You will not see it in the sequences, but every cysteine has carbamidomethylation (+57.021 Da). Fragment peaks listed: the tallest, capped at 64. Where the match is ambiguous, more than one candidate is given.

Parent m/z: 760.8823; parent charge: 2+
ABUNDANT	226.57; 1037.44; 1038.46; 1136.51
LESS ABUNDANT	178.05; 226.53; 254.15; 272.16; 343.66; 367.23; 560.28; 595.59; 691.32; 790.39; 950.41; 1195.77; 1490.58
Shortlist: {"VATLVSCVMPNSSR": "99%"}
Mass error: +0.9 ppm
Explained intensity: 50%
Backbone bonds with an ion: 7 of 13
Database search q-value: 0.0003
Residues whose order the peaks leave open: V1-T3, P10-R14
Matched peaks:
ion	m/z
b3-H2O+	254.15
b3+	272.16
b4-H2O+	367.23
y5+	560.28
y6+	691.32
y7+	790.39
y8+	950.41
y9+	1037.44
y10+	1136.51

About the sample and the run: The sample: organism: Fervidobacterium sp; strain: DSM 21710; genome: CP126500. Proteins were cut into peptides with trypsin. MS/MS acquired on Orbitrap Exploris 480.